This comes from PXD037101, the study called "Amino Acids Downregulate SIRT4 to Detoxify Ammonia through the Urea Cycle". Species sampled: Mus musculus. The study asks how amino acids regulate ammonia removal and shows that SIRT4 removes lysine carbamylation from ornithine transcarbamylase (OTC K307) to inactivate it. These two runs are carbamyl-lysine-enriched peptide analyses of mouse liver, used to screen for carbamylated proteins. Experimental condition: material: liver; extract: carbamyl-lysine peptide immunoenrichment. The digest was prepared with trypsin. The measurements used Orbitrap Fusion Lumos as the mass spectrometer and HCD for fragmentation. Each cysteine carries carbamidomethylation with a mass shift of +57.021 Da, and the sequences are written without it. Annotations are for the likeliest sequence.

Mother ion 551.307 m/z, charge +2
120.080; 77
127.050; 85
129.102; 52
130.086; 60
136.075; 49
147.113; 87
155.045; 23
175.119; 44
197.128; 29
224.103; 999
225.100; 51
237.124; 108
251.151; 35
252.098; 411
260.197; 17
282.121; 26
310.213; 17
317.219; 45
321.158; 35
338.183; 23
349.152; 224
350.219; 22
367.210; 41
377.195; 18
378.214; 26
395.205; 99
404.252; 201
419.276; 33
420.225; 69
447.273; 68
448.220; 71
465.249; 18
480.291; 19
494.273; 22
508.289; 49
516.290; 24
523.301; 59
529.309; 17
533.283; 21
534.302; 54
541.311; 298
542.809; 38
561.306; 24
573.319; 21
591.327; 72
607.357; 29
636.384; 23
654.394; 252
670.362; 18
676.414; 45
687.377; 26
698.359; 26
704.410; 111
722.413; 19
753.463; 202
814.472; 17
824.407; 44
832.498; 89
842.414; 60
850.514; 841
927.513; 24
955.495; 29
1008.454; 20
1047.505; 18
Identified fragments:
147.113	y1 +K
260.197	y2 +I
317.219	y3 +G
404.252	y4 +S
541.311	y5 +H
654.394	y6 +I
753.463	y7 +V
850.514	y8 +P
155.045	b2 +N[Ammonia-loss]G
252.098	b3 +P
349.152	b4 +P
448.220	b5 +V
561.306	b6 +I
698.359	b7 +H
842.414	b9 +SG
955.495	b10 +I
129.102	y1-H2O
130.086	y1-NH3
523.301	y5-H2O
636.384	y6-H2O
832.498	y8-H2O
824.407	b9-H2O
127.050	a2
224.103	a3
321.158	a4
420.225	a5
197.128	int(PV)
225.100	int(HS)
251.151	int(IH)
282.121	int(HSG)
310.213	int(PVI)
338.183	int(IHS)
350.219	int(VIH)
395.205	int(IHSG)
447.273	int(PVIH)
534.302	int(PVIHS)
591.327	int(PVIHSG)
Ranking:
1) N[Ammonia-loss]GPPVIHSGIK: medium